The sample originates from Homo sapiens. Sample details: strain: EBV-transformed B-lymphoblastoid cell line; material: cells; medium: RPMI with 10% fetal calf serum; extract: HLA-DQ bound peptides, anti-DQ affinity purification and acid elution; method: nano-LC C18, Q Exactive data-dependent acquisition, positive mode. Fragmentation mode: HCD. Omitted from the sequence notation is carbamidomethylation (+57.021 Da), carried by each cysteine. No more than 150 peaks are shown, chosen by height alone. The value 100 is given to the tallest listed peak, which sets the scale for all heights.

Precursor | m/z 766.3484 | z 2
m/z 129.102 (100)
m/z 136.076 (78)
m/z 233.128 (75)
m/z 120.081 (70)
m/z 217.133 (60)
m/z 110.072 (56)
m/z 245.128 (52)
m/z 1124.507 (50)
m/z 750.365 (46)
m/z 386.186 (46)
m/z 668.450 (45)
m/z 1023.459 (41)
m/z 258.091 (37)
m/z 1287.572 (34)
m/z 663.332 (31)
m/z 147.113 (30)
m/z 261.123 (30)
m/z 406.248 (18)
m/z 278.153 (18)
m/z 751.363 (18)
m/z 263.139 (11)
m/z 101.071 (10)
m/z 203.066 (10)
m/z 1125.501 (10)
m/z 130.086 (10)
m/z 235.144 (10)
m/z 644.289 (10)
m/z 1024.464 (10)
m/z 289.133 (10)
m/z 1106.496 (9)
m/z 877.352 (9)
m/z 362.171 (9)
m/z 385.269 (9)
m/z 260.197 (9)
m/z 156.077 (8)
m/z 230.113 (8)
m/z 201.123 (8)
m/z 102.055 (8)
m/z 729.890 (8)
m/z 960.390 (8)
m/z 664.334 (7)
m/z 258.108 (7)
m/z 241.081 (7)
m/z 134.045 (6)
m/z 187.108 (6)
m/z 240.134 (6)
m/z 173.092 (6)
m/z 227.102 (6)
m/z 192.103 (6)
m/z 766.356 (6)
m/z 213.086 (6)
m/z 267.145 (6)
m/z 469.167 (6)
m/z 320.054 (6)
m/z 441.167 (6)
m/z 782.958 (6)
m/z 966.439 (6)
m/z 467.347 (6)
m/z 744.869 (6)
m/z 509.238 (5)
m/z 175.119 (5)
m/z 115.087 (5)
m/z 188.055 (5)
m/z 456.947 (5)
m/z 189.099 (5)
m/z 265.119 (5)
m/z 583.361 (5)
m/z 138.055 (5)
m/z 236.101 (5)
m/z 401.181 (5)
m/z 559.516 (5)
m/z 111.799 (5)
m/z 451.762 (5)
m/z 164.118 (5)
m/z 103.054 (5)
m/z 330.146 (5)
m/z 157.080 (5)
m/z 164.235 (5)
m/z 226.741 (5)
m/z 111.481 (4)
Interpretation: FPYTGTDSPCKMK - very high, 99%
Modifications: only the fixed ones; Calculated monoisotopic mass: 1530.6847 Da; Bonds covered: 8 of 12; Source protein: Dipeptidyl peptidase 1 (CTSC, P53634); Position in protein: 322-334; Species: Homo sapiens; Observed mass: 1530.682 Da
Assignments:
m/z 120.081: imm(F)
m/z 129.102: y1-H2O
m/z 130.086: y1-NH3
m/z 136.076: imm(Y)
m/z 147.113: y1
m/z 203.066: internal-DS
m/z 217.133: a2
m/z 233.128: internal-PY-CO
m/z 245.128: b2
m/z 258.091: internal-PC
m/z 261.123: internal-PY
m/z 265.119: internal-YT
m/z 278.153: y2
m/z 289.133: internal-CK
m/z 362.171: internal-PYT
m/z 386.186: internal-PCK
m/z 406.248: y3
m/z 509.238: b4
m/z 644.289: y11²⁺
m/z 663.332: y5
m/z 664.334: y5 iso1
m/z 750.365: y6
m/z 751.363: y6 iso1
m/z 1023.459: y9
m/z 1024.464: y9 iso1
m/z 1106.496: y10-H2O
m/z 1124.507: y10
m/z 1125.501: y10 iso1
m/z 1287.572: y11